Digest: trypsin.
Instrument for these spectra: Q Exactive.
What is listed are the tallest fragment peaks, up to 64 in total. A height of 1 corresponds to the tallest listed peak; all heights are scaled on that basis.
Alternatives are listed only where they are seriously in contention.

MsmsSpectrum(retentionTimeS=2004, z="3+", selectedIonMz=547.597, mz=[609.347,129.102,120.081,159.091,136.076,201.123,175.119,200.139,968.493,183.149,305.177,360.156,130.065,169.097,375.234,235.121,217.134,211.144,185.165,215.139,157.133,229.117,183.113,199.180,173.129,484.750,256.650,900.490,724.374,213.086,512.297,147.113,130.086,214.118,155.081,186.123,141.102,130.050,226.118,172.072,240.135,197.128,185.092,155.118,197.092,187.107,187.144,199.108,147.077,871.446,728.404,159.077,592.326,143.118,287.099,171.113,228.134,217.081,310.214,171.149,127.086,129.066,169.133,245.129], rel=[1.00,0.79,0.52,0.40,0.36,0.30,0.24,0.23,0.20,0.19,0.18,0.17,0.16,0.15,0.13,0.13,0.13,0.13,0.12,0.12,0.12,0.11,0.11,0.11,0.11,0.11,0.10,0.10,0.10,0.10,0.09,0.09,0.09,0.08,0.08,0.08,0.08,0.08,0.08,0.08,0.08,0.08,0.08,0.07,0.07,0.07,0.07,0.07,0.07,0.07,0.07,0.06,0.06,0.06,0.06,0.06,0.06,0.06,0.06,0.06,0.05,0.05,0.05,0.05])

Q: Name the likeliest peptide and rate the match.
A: VNGDWTPFDPHTVR
ID confidence: 0.99

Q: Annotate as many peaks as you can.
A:
  120.081 Imm-F
  159.091 Imm-W
  175.119 y1
  186.123 a2
  197.092 b2-NH3
  214.118 b2
  256.650 y4++
  287.099 internal NGD
  305.177 y5++
  360.156 internal PFD
  375.234 y3
  484.750 y8++
  512.297 y4
  592.326 y5-NH3
  609.347 y5
  724.374 y6
  871.446 y7
  968.493 y8